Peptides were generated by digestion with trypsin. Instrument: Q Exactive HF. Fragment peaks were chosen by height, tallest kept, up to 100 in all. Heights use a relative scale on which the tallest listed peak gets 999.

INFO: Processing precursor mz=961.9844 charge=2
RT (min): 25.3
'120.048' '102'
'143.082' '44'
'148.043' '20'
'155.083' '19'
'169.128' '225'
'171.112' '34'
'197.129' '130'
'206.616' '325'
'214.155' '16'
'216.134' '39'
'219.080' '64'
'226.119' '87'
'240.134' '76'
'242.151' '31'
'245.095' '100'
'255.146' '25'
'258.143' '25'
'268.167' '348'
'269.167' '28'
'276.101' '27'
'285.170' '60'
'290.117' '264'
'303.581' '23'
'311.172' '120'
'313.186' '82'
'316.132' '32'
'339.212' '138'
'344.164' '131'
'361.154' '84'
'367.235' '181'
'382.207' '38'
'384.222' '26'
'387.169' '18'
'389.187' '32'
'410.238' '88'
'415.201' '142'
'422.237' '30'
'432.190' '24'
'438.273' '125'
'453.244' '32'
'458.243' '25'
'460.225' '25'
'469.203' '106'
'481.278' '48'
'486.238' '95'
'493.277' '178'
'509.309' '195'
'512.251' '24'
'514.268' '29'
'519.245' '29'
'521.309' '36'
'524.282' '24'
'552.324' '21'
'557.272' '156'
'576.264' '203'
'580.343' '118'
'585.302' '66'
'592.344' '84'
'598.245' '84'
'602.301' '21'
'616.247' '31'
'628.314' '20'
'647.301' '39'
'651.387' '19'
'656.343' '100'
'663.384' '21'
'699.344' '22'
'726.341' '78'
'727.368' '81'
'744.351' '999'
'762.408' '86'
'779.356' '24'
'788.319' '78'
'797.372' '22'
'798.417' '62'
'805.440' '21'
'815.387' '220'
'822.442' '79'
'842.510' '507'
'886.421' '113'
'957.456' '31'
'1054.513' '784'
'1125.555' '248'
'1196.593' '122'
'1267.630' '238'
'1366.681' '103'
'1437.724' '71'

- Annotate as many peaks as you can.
  143.082,b2
171.112,internal VA
197.129,internal PV
219.080,internal AM(+15.99)
226.119,b3-CH4SO
240.134,internal AAP
242.151,internal AVA
245.095,internal M(+15.99)P
258.143,y2-H2O
268.167,internal PVA
290.117,b3
311.172,internal AAAP
313.186,internal AVAA
316.132,internal AM(+15.99)P
344.164,internal M(+15.99)PV
367.235,internal PVAV
387.169,b4
415.201,internal AM(+15.99)PV
422.237,b5-CH4SO
438.273,internal PVAVA
458.243,a5
469.203,internal PAGGGE
486.238,b5
493.277,b6-CH4SO
509.309,internal PVAVAA
519.245,y5
557.272,b6
576.264,y6
592.344,b7-CH4SO
647.301,y7
656.343,b7
663.384,b8-CH4SO
726.341,y8-H2O
727.368,b8
744.351,y8
797.372,y9-H2O
798.417,b9
815.387,y9
886.421,y10
957.456,y11
1054.513,y12
1125.555,y13
1196.593,y14
1267.630,y15
1366.681,y16
1437.724,y17

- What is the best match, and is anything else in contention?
  AAM(+15.99)PVAVAAAPAAAPAGGGEEK, very strong, 99%

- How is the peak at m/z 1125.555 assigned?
  That peak, m/z 1125.555, is y13: the last 13 residues (APAAAPAGGGEEK), charge 1+.

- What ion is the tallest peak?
  The peak at m/z 744.351 is y8: the last 8 residues (PAGGGEEK), charge 1+.

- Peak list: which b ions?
  b2, b3, b4, b5, b6, b7, b8 and b9.

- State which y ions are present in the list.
  y5, y6, y7, y8, y9, y10, y11, y12, y13, y14, y15, y16 and y17.